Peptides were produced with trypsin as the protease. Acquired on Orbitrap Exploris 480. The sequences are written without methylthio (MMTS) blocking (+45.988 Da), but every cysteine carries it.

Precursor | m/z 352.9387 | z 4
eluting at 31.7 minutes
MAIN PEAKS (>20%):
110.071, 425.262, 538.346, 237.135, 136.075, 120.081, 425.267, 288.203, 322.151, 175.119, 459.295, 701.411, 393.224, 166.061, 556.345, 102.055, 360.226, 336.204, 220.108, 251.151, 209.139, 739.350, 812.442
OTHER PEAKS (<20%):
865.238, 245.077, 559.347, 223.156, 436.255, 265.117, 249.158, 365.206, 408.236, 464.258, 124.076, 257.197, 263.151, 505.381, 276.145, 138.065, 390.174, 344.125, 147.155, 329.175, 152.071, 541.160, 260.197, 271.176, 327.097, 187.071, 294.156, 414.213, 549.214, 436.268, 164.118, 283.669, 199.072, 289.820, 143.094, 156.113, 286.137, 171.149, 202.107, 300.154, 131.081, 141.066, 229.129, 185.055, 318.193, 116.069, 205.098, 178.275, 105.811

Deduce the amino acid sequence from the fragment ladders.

The precursor appears at m/z 352.9387 with charge 4+; its neutral mass is 1407.726 Da.

From a start of water plus a proton (19.018), the y ions read from the C-terminal end:
y1 175.119: +156.101 = R
y2 288.203: +113.084 = L/I
y3 425.262: +137.059 = H
y4 538.346: +113.084 = L/I
y5 701.411: +163.065 = Y
Final y -> MH+: 707.32 = unidentified residues

b series (read from the N-terminus; start 1.007, a proton):
b2 237.135: +236.128 = possibly H + V (order not shown)
b3 336.204: +99.069 = V
b4 393.224: +57.020 = G
b5 464.258: +71.034 = A

Between the cleavages of b 464.258 and y 701.411, by the precursor mass: 244.07 = possibly D + E, or M(+15.99) + P (order not shown)

Reading, N- to C-terminus: [gap 236.128]VGA[gap 244.07]YLHLR (unresolved stretches are given as masses). Each L may be isoleucine.

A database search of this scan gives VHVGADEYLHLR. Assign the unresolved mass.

VH accounts for the 236.128 gap (calc. 236.127).
DE accounts for the 244.07 gap (calc. 244.070).
The peptide's calculated mass is 1407.726 Da.

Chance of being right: 99%
Assigned peaks: 110.071 = immonium H; 425.262 = y3; 538.346 = y4; 237.135 = b2; 136.075 = immonium Y; 288.203 = y2; 175.119 = y1; 701.411 = y5; 393.224 = b4; 102.055 = immonium E; 336.204 = b3; 251.151 = int(LH); 209.139 = a2; 812.442 = y6-H2O; 245.077 = int(DE); 223.156 = int(LH-CO); 408.236 = y3-NH3; 464.258 = b5; 271.176 = y2-NH3; 187.071 = int(AD); 294.156 = int(HVG); 414.213 = int(YLH); 436.268 = a5; 318.193 = b3-H2O